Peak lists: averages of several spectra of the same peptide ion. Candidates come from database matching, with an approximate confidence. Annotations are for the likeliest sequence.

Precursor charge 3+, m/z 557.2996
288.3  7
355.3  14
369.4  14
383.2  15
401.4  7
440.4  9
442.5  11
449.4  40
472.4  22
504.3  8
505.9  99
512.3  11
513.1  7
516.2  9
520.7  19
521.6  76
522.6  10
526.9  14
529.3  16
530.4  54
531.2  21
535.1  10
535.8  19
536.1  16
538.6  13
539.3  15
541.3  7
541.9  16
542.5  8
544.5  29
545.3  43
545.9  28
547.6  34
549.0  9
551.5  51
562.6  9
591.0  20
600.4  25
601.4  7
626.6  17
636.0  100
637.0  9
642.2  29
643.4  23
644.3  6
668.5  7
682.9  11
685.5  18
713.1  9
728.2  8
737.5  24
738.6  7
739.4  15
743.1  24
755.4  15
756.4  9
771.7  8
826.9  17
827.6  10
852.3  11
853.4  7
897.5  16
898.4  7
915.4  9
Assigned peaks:
  288.3 y2+ +LR
  401.4 y3+ +I
  472.4 y4+ +A
  600.4 y5+ +Q
  737.5 y6+ +H
  897.5 y7+ +C[Carbamidomethyl]
  449.4 y7++
  505.9 y8++ +I
  562.6 y9++ +I
  636.0 y10++ +F
  685.5 y11++ +V
  743.1 y12++ +D
  771.7 y13++ +G
  535.8 b9++
  529.3 b5-H2O+
  383.2 b4-NH3+ or y3-H2O+
  551.5 precursor-H2O+++
  601.4 y5+ 13C
  738.6 y6+ 13C
  898.4 y7+ 13C
Peptide call: QGDVFIIC[Carbamidomethyl]HQAILR
Conf.: 0.99
Formula: C74H120N22O20S
Share of listed intensity explained: 42%
From protein: Probable fructose-2,6-bisphosphatase C732.02c (SPAC732.02c, Q9URZ7)
Residues: 342-355
Protein's organism: Schizosaccharomyces pombe

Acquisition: Material from Schizosaccharomyces pombe was analysed. Acquired with CID fragmentation. Fragments were measured at unit resolution, so match them within 0.5 m/z.